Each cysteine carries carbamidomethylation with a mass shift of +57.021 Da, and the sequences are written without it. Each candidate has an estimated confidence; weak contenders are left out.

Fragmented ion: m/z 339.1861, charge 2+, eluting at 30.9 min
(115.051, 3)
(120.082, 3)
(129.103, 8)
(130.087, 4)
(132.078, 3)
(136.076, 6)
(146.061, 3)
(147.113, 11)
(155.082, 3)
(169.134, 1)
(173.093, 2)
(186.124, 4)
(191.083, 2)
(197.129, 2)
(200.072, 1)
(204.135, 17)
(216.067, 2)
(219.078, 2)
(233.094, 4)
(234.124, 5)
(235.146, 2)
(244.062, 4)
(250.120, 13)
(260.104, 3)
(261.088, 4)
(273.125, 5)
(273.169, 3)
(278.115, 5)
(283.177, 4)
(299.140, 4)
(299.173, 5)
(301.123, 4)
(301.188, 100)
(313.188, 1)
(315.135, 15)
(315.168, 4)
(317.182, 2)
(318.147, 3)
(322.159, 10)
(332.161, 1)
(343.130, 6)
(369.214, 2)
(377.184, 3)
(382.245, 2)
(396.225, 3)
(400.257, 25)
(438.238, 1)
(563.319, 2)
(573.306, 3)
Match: NYVPGK
Confidence: confident
PTMs: none; Elemental formula: C31H48N8O9; Calculated monoisotopic mass: 676.3544 Da; Share of listed intensity explained: 67%; Backbone bonds with an ion: 5 of 5; Neutral mass: 676.358 Da; Order taken from the database: none
Explained peaks: 129.10 = y1-H2O | 130.09 = y1-NH3 | 136.08 = Y immonium | 147.11 = y1 | 155.08 = int(PG) | 169.13 = int(VP-CO) | 186.12 = y2-H2O | 197.13 = int(VP) | 204.14 = y2 | 250.12 = a2 | 260.10 = b2-H2O | 261.09 = b2-NH3 | 278.12 = b2 | 283.18 = y3-H2O | 301.19 = y3 | 377.18 = b3 | 382.25 = y4-H2O | 400.26 = y4 | 563.32 = y5

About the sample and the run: Material from Homo sapiens was analysed. Fragmentation: HCD.